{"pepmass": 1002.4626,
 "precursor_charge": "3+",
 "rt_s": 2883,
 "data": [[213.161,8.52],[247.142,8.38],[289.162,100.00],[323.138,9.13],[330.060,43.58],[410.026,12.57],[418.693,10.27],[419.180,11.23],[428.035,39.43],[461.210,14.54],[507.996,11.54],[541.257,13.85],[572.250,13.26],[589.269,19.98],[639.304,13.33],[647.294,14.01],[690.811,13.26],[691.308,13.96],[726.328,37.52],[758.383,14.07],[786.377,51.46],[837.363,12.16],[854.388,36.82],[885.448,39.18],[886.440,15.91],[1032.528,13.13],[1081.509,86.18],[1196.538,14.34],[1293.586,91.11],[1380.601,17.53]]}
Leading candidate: VLSDSHFVFYNNTTSPDGAVQHQGDNR
Chance of being right: 99%
Modified residues: none
Chemical formula: C129H189N39O45
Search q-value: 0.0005
Source protein: Chemical-damaging agent resistance protein C (terE, A0A2U8T1Z9)
Labelled peaks:
213.161,b2+
247.142,int. FV
289.162,y2+
418.693,y7-H2O++
419.180,y7-NH3++
461.210,y4+
541.257,y10++
572.250,y5-NH3+
589.269,y5+
639.304,b6+
647.294,y12++
690.811,y13++
691.308,y13++ M+1
726.328,y6+
758.383,a7+
786.377,b7+
837.363,y7-NH3+
854.388,y7+
885.448,b8+
1032.528,b9+
1081.509,y10+
1196.538,y11+
1293.586,y12+
1380.601,y13+

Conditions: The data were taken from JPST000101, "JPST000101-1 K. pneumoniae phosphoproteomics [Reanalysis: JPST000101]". Species: Klebsiella pneumoniae. Conditions of this sample: extract: phosphopeptide enrichment. Digest: trypsin. What were the spectra measured on? TripleTOF 5600.